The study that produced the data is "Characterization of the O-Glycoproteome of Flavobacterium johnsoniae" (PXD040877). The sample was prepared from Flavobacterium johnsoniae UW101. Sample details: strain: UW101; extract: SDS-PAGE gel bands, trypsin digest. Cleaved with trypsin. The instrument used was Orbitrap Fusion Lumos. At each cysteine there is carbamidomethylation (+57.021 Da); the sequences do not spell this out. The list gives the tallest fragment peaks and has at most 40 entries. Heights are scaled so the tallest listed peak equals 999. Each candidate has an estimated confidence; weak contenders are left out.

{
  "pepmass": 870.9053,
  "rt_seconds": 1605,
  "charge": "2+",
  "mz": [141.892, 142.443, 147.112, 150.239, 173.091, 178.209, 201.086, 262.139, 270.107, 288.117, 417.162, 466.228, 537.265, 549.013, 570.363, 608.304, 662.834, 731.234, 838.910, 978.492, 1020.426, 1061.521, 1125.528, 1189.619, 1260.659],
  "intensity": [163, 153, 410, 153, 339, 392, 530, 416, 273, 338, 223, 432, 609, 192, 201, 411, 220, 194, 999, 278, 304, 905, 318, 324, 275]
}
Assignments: p-CH4SO²⁺ at 838.910, y(10)-CH4SO at 1061.521, y(5) at 537.265, b(2) at 201.086, y(4) at 466.228, y(2) at 262.139, y(6) at 608.304, y(1) at 147.112, a(2) at 173.091, b(3) at 288.117, y(11)-CH4SO at 1189.619, y(10) at 1125.528, b(9) at 1020.426, y(9) at 978.492, y(12)-CH4SO at 1260.659, b(3)-H2O at 270.107, b(4) at 417.162, y(12)²⁺ at 662.834
Peptide call: AESEAKM[Oxidation]EQLAAGFDK
Chance of being right: 99%
Other candidates: none
Modified residues: oxidation on M7 | Calculated monoisotopic mass: 1739.8036 Da | Precursor error: -4.3 ppm | Share of listed intensity explained: 84% | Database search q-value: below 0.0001 | From protein: Peptidyl-prolyl cis-trans isomerase (Fjoh_2191, A5FHU6) | Protein positions: 186-201 | Organism: Flavobacterium johnsoniae | Order taken from the database: A1-E2, A5-K6, E8-Q9, G13-F14